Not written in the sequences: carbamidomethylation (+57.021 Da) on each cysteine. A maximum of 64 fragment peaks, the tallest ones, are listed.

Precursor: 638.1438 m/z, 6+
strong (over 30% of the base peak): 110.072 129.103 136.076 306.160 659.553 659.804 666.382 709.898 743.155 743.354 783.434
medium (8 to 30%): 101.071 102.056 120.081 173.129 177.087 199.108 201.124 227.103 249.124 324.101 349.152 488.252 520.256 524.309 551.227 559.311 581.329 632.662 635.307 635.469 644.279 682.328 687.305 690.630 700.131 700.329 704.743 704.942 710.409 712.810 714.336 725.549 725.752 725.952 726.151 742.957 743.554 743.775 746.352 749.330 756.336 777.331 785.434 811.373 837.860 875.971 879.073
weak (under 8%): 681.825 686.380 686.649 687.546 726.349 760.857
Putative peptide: LSKDELVKFEPGQSHAGVVQYSHNQMQEHVDMR
Confidence in the match: 0.90
PTMs: none
Monoisotopic mass: 3822.8206 Da
Share of listed intensity explained: 33%
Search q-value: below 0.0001
Source protein: Collagen alpha-1(VI) chain (Col6a1, Q04857)
Residues: 644-676
Species: Mus musculus
Stretches of unproven order: L1-S2, K3-L6, K8-E10, P11-A16, G17-Q20, N24-Q25, M26-H29, V30-D31, M32-R33
Marked peaks: Imm-Q (101.071), Imm-E (102.056), Imm-H (110.072), Imm-F (120.081), Imm-Y (136.076), a2 (173.129), b2 (201.124), y2 (306.160), y8³⁺ (349.152), y4 (520.256), precursor-NH3⁶⁺ (635.307), precursor-NH3⁶⁺+i (635.469), y10²⁺ (644.279), b6 (686.380), y17³⁺ (686.649), y11²⁺ (712.810), y12²⁺ (756.336), b7 (785.434), y13²⁺ (837.860), y23³⁺ (879.073)

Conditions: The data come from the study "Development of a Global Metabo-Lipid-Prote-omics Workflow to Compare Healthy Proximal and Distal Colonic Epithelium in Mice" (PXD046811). Source organism: Mus musculus. Conditions of this sample: genotype: wild type; health: healthy. Enzyme used for proteolysis: trypsin. The spectra come from Q Exactive HF-X, and fragmentation was by HCD.